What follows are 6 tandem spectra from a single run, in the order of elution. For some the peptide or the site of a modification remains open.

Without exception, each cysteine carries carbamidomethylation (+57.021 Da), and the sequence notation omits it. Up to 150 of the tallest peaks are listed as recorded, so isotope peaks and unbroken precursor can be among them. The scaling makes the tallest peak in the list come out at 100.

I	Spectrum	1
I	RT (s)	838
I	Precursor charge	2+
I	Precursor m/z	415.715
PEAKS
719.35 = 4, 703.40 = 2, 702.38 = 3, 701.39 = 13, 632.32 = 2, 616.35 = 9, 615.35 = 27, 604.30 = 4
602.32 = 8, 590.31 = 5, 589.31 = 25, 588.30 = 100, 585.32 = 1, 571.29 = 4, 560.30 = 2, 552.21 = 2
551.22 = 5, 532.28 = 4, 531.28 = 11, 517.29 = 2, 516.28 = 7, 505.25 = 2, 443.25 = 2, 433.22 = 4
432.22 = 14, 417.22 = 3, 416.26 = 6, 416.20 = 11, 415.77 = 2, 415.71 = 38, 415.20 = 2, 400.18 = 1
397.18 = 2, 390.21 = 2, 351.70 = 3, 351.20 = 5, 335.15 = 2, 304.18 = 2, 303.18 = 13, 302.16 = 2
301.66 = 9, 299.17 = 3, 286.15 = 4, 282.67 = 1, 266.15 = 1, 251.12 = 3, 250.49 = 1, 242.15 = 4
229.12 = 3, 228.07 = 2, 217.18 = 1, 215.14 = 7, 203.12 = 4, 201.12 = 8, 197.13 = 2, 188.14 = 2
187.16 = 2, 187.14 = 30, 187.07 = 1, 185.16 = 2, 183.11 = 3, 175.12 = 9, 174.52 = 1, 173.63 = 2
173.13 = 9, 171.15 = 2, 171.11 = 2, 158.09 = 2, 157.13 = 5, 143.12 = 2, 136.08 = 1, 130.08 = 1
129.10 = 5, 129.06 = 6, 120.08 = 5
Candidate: not identified
Observed mass: 829.415 Da

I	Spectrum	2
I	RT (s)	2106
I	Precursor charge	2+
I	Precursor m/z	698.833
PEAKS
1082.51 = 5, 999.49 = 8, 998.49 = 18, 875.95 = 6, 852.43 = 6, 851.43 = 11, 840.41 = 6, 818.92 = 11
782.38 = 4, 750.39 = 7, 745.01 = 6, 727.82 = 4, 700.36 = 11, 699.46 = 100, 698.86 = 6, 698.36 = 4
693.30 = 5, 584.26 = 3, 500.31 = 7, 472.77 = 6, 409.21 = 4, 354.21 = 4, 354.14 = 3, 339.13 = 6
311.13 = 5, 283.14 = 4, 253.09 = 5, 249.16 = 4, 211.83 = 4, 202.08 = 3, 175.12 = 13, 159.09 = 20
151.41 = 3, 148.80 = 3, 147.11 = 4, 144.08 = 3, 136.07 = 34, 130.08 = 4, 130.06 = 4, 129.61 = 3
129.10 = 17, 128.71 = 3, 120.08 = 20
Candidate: no reliable match
Observed mass: 1395.651 Da

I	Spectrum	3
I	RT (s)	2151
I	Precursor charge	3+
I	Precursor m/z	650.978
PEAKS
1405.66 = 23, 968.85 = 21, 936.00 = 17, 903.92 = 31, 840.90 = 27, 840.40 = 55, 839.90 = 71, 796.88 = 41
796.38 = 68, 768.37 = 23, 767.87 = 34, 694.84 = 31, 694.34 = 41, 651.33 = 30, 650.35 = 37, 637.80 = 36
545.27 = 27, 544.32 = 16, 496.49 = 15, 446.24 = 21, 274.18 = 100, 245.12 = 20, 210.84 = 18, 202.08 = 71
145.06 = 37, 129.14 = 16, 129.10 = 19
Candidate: not identified
Observed mass: 1949.912 Da

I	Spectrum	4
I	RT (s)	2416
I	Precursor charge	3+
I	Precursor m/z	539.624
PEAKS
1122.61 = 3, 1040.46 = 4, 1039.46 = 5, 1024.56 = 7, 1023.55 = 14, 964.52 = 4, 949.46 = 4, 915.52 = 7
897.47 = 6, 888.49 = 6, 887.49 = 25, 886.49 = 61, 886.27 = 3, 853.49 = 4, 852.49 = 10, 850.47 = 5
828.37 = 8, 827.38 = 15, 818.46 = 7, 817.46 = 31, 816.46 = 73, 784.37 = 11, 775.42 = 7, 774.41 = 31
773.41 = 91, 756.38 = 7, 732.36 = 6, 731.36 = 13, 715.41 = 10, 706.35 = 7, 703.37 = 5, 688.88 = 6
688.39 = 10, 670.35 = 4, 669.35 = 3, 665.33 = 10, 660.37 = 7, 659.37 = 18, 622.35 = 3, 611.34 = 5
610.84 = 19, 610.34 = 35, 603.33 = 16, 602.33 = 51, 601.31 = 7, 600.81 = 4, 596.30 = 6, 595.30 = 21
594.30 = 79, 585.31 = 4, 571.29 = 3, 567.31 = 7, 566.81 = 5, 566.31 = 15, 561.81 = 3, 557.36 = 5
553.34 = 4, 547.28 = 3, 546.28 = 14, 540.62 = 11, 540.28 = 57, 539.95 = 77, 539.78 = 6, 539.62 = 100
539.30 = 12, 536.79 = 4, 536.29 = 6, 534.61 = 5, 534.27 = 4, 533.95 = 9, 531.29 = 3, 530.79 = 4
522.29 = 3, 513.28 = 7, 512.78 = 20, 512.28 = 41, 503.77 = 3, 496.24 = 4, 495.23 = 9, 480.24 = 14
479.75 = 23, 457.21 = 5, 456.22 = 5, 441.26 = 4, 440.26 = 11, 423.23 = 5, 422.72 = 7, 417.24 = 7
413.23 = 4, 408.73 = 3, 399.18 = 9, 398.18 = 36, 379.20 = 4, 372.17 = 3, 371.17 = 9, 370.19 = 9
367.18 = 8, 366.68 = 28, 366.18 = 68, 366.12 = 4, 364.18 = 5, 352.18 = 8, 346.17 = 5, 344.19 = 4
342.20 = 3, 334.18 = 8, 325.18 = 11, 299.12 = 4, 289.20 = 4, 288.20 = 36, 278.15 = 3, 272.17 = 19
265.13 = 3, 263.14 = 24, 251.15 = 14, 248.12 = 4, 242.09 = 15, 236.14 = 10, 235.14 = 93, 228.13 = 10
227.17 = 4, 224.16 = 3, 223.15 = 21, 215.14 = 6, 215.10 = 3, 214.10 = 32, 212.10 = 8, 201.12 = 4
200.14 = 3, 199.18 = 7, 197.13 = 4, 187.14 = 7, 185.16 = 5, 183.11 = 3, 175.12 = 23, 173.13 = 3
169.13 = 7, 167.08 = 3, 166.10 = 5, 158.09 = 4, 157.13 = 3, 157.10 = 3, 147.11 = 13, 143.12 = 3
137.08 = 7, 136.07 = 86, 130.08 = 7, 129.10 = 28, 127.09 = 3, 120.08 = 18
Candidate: no peptide assigned
Observed mass: 1615.850 Da

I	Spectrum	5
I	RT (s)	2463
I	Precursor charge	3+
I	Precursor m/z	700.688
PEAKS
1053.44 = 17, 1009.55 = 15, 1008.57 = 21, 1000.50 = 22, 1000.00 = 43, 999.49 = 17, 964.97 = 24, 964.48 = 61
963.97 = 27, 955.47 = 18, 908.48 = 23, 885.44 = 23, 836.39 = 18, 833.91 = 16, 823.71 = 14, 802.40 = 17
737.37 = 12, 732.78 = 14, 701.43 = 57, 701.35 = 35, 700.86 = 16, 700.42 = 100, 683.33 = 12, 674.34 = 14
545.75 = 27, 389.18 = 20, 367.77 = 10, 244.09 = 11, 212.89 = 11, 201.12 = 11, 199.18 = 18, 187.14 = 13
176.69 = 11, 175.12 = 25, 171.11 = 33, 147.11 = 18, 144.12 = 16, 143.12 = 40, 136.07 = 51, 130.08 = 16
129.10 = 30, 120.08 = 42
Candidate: no confident match
Observed mass: 2099.042 Da

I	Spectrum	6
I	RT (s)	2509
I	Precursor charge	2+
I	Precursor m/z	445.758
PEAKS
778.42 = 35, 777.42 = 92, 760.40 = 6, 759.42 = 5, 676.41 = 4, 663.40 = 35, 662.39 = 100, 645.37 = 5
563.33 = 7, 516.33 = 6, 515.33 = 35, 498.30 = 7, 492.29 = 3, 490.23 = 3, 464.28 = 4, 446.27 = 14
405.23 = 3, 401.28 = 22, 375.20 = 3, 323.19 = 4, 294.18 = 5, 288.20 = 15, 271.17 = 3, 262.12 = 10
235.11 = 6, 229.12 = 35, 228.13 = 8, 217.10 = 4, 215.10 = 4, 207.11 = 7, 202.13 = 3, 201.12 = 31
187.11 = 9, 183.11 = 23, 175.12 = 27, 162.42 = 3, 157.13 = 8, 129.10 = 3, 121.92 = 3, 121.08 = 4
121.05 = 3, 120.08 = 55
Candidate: LDFNLIR
Certainty: 0.95
Bonds covered: 6 of 6
Observed mass: 889.501 Da
Order not fixed by the main ion series: none
Ions assigned: 120.08 = imm F, 121.08 = imm F iso1, 175.12 = y1, 201.12 = a2, 202.13 = a2 iso1, 228.13 = NL internal, 229.12 = b2, 262.12 = FN internal, 271.17 = y2-NH3, 288.20 = y2, 323.19 = y5-NH3 2+, 401.28 = y3, 490.23 = b4, 498.30 = y4-NH3, 515.33 = y4, 516.33 = y4 iso1, 645.37 = y5-NH3, 662.39 = y5, 663.40 = y5 iso1, 760.40 = y6-NH3, 777.42 = y6, 778.42 = y6 iso1

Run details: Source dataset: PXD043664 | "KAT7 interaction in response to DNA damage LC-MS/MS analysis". Source organism: Homo sapiens. The study asks which proteins bind the acetyltransferase KAT7 when cells face DNA damage. HCT116 cells were left untreated or treated with etoposide, and KAT7 with its partners was immunoprecipitated with a KAT7-specific antibody and analysed by LC-MS/MS. Conditions of this sample: strain: HCT116; material: cells, KAT7 immunoprecipitate; extract: anti-KAT7 immunoprecipitation. The proteins were cleaved with trypsin. Fragment spectra were generated by HCD and measured on Orbitrap Exploris 480.